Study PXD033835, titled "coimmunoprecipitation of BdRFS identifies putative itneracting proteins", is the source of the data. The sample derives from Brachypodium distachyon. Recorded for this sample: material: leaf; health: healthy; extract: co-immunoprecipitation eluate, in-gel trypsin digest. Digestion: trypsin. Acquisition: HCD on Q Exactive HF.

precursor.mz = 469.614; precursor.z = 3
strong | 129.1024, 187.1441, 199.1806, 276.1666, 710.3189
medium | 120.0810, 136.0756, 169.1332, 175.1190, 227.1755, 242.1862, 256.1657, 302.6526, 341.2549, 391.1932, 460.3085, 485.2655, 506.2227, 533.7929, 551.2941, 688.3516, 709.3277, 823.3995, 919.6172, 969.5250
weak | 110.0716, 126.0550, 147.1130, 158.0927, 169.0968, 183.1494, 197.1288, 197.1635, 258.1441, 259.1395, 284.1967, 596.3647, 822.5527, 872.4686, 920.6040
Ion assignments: [(175.1190, "y1"), (276.1666, "y2"), (551.2941, "y4"), (688.3516, "y5"), (872.4686, "y7"), (969.5250, "y8"), (485.2655, "y8(2+)"), (533.7929, "y9(2+)"), (242.1862, "b2"), (341.2549, "b3"), (158.0927, "y1-NH3"), (259.1395, "y2-NH3"), (110.0716, "imm(H)"), (120.0810, "imm(F)")]
Possible sequences:
1. LKVPPALHQFTR - 99%
Elemental formula: C66H107N19O15 | Monoisotopic mass: 1405.8194 Da | Explained intensity: 33% | Cleavages seen: 8 of 11 | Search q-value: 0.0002 | Protein's organism: Brachypodium distachyon | Neutral mass: 1405.820 Da